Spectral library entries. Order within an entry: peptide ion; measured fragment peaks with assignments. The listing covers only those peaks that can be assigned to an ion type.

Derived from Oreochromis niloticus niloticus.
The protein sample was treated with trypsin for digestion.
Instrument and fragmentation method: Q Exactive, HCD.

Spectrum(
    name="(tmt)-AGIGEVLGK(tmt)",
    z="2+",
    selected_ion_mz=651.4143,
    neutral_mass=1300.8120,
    mass=[102.055,230.170,273.213,301.208,357.178,358.230,376.276,433.298,443.319,471.314,528.336,546.383,629.382,642.410,642.916,645.451,657.378,756.446,831.516,869.530,1001.623],
    relInt=[81,999,104,138,39,195,349,278,120,118,53,163,50,37,50,98,193,128,135,87,100],
    ion=["imm E","intact tag","a1","b1","internal-GIGE","b2","y1","y2","a3","b3","b4","y3","a5","prec-H2O++","prec-H2O++ 13C","y4","b5","b6","y6","b7","y8"]
)
Posterior probability: 99%

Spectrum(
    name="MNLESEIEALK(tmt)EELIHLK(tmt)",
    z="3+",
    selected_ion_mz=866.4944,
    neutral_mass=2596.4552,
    mass=[102.055,104.053,110.071,229.064,230.170,246.090,313.712,359.174,376.275,489.360,626.417,734.473,739.503,826.532,827.032,891.051,947.593,1055.628,1120.154],
    relInt=[114,445,325,71,861,643,108,169,999,306,251,78,68,70,101,151,121,119,80],
    ion=["imm E","imm M","imm H","b2-NH3","intact tag","b2","y3++","b3","y1","y2","y3","y8++","y4","y10++","y10++ 13C","y11++","y12++","y14++","y15++"]
)
Posterior probability: 99%

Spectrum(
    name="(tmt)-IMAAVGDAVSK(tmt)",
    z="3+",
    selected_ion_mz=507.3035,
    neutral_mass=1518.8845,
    mass=[104.054,143.118,157.098,171.113,173.056,187.108,230.171,244.094,272.124,315.260,343.255,376.277,445.299,463.309,474.296,517.337,545.333,562.377,616.371,633.416,715.439,772.459,805.464,887.487,958.524],
    relInt=[36,98,35,37,33,36,576,49,96,106,264,620,25,999,104,30,273,212,656,63,100,40,32,241,79],
    ion=["imm M","internal-AV-CO","internal-VG","internal-AV","internal-GD","internal-VS","intact tag","internal-GDA","internal-VGD","a1","b1","y1","y2-H2O","y2","b2","a3","b3","y3","b4","y4","b5","b6","y6","b7","b8"]
)
Posterior probability: 99%

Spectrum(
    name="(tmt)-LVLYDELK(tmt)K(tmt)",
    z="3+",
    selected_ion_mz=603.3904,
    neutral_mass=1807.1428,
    mass=[102.056,136.076,230.171,315.260,343.255,376.277,423.813,442.324,488.335,555.408,627.380,683.923,733.458,833.498,962.540],
    relInt=[86,248,999,161,360,331,143,214,364,116,85,150,161,148,49],
    ion=["imm E","imm Y","intact tag","a1","b1","y1","y3++","b2","y4++","b3","y6++","y7++","y8++","b5","b6"]
)
Posterior probability: 99%

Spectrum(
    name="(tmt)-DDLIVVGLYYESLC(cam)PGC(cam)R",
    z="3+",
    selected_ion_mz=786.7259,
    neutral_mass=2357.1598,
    mass=[102.055,133.043,136.076,175.119,230.170,317.202,460.223,472.197,489.223,573.307,649.254,658.398,686.392,762.339,849.370,884.529,941.550,978.410,1054.635,1141.476,1304.539],
    relInt=[72,100,886,257,999,70,134,106,316,192,204,55,397,68,143,106,368,120,102,118,70],
    ion=["imm E","imm C(cam)","imm Y","y1","intact tag","a1","b2","y4-NH3","y4","b3","y5","a4","b4","y6","y7","b6","b7","y8","b8","y9","y10"]
)
Posterior probability: 99%